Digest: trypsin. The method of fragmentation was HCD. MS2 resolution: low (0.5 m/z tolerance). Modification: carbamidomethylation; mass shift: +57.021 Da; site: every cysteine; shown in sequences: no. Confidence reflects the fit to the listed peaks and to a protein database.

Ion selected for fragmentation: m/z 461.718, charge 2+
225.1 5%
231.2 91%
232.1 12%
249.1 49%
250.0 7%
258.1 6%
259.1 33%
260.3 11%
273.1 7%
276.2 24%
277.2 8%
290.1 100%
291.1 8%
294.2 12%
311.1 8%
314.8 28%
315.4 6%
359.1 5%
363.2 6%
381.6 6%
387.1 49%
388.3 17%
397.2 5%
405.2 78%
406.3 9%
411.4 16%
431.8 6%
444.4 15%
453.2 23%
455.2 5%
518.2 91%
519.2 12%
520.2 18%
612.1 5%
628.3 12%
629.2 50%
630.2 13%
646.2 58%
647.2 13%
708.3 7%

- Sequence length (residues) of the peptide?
  Its length is 7 residues.

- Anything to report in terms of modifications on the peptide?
  The answer is no.

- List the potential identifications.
  EFQLDDR (99%)

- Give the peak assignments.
  a2 = 249.1, b2-H2O = 259.1, y2-NH3 = 273.1, y2 = 290.1, y5-H2O(2+) = 314.8, b3-H2O = 387.1, b3-H2O isotope = 388.3, y6(2+) = 397.2, y3 or b3 = 405.2, y4 = 518.2, y4 isotope = 519.2, y5-H2O = 628.3, y5 = 646.2, y5 isotope = 647.2

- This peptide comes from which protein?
  tRNA 5-hydroxyuridine methyltransferase (trmR, O32036), residues 100 to 106.